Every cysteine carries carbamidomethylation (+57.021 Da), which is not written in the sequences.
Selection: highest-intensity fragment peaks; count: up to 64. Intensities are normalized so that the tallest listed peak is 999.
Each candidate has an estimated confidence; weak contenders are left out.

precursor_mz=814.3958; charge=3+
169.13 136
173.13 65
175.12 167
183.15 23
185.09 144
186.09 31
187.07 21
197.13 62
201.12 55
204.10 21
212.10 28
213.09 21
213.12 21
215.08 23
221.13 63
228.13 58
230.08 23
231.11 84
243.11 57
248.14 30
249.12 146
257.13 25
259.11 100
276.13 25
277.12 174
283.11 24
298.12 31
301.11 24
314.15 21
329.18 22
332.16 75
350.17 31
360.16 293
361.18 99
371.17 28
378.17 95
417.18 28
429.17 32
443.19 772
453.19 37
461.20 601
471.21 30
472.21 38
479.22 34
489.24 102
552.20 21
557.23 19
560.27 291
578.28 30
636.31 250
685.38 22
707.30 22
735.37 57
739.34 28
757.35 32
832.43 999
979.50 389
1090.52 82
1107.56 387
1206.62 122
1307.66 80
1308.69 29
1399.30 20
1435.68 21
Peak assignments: 169.13 = internal-PV-CO; 173.13 = internal-TV-CO; 175.12 = y1; 187.07 = internal-AD; 197.13 = internal-PV; 201.12 = internal-TV; 228.13 = internal-VQ; 230.08 = internal-DN; 243.11 = internal-NQ; 248.14 = internal-QF-CO; 249.12 = a2; 257.13 = internal-QQ; 259.11 = b2-H2O; 276.13 = internal-QF; 277.12 = b2; 301.11 = internal-ADN; 329.18 = internal-QTV; 350.17 = a3; 360.16 = b3-H2O; 361.18 = y3; 371.17 = internal-NQQ; 378.17 = b3; 429.17 = internal-ADNQ; 461.20 = b4-H2O; 472.21 = y4-NH3; 479.22 = b4; 489.24 = y4; 560.27 = b5-H2O; 578.28 = b5; 636.31 = y5; 735.37 = y6; 832.43 = y7; 979.50 = y8; 1090.52 = y9-NH3; 1107.56 = y9; 1206.62 = y10; 1307.66 = y11
Best match: [Formyl]-TFTTVADNQQTVQFPVFQGER (moderate, 80%)

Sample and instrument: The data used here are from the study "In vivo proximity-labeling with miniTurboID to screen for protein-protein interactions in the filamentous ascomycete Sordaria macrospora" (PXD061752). The sample analysed here came from Sordaria macrospora. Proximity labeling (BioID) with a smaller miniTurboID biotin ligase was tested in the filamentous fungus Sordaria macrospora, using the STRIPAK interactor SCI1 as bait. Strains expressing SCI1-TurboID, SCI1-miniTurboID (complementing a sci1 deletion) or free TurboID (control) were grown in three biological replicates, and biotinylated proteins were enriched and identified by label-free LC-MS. The sample was digested using trypsin. Which instrument? Q Exactive HF. Peaks come from MaxQuant's processed lists, in which most multiply charged fragments are given as 1+.